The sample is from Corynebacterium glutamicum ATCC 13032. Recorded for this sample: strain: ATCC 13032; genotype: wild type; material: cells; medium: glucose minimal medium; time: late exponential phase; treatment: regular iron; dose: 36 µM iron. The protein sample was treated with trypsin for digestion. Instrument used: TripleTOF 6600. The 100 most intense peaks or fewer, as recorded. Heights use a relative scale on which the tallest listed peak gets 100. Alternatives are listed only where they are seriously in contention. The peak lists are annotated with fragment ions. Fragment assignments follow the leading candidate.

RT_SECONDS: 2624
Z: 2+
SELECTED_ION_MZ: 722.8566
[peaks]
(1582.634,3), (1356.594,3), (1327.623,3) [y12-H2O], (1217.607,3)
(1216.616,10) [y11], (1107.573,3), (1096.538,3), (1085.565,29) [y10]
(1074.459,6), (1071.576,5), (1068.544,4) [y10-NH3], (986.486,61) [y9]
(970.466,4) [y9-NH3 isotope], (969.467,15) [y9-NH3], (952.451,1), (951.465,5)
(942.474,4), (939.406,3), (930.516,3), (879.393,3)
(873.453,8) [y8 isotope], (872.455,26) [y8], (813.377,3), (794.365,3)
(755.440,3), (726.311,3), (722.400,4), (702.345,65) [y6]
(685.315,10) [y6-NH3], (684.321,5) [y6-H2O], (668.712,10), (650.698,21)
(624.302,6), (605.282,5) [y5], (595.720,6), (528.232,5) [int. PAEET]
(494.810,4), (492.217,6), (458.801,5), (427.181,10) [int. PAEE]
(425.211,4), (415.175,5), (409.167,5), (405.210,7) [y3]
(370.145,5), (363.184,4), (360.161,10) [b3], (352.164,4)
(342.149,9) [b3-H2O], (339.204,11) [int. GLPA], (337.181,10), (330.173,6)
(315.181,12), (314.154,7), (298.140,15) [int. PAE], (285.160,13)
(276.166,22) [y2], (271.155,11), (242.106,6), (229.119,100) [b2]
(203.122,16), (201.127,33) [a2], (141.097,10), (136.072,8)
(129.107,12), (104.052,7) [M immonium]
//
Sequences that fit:
  VEMVNGLPAEETR (99%)
Elemental formula: C60H101N17O22S
Error: -2.9 ppm
Backbone bonds with an ion: 8 of 12
Protein: Transcription termination factor Rho (rho, Q8NR58)
Protein positions: 449-461
Observed mass: 1443.699 Da
Residues whose order the peaks leave open: V1-E2, G6-L7, A9-E10, T12-R13